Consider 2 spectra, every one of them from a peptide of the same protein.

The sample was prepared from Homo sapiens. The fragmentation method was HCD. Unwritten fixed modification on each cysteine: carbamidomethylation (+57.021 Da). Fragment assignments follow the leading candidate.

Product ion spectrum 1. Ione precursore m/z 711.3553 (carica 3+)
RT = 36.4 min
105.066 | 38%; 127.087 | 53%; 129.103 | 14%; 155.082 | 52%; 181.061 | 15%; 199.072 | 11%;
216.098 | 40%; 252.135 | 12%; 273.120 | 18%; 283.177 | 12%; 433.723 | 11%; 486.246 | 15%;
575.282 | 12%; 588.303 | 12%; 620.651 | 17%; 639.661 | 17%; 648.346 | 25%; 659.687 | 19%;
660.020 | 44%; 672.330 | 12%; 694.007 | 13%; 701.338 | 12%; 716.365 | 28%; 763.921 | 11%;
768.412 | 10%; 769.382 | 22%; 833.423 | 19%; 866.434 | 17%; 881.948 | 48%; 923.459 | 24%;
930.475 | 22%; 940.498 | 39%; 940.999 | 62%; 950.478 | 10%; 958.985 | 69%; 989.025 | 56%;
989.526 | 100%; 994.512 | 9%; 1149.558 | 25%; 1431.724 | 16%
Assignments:
575.282 → y5+
672.330 → y6+ +P
769.382 → y7+ +P
866.434 → y8+ +P
433.723 → y8++
923.459 → y9+ +G
1149.558 → y11+ +PE
1431.724 → y14+ +PGK
716.365 → y14++
833.423 → y16++ +PH
881.948 → y17++ +P
930.475 → y18++ +P
620.651 → y18+++
958.985 → y19++ +G
639.661 → y19+++
216.098 → b2+ +SQ
273.120 → b3+ +G
701.338 → b7+
129.103 → y1-H2O+
950.478 → y19-NH3++
199.072 → b2-NH3+
252.135 → int GPP
283.177 → int PGK
486.246 → int PPHPG
Assignment: SQGPPPHPGKPEGPPPQEGNK 0.99

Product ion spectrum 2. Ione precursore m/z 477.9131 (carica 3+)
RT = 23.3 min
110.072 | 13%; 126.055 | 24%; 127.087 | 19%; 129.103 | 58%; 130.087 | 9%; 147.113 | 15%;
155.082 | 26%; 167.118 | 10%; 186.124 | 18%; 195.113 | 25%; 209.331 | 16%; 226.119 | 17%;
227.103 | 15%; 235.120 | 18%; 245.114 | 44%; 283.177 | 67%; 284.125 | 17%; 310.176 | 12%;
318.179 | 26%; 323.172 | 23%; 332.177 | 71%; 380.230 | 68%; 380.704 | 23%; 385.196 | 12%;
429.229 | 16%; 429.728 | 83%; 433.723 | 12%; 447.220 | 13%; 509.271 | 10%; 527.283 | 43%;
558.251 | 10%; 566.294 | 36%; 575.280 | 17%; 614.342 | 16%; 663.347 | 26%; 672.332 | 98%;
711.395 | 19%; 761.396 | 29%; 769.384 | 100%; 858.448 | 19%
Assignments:
147.113 → y1+ +K
318.179 → y3+ +GN
447.220 → y4+ +E
575.280 → y5+ +Q
672.332 → y6+ +P
769.384 → y7+ +P
385.196 → y7++
433.723 → y8++ +P
155.082 → b2+ +PG
283.177 → b3+ +K
380.230 → b4+ +P
509.271 → b5+ +E
566.294 → b6+ +G
663.347 → b7+ +P
332.177 → b7++
380.704 → b8++ +P
429.229 → b9++ +P
129.103 → y1-H2O+
130.087 → y1-NH3+
558.251 → y5-NH3+
323.172 → b7-H2O++
127.087 → a2+
167.118 → int PP-CO
186.124 → int GK
195.113 → int PP
226.119 → int PQ
227.103 → int PE
284.125 → int PEG
Assignment: PGKPEGPPPQEGNK 0.99

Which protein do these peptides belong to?
Basic salivary proline-rich protein 4 (PRB4, P10163).

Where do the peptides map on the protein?
SQGPPPHPGKPEGPPPQEGNK (215-235), PGKPEGPPPQEGNK (222-235).

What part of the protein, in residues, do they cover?
Coverage by residue: 21 of 310 (7%).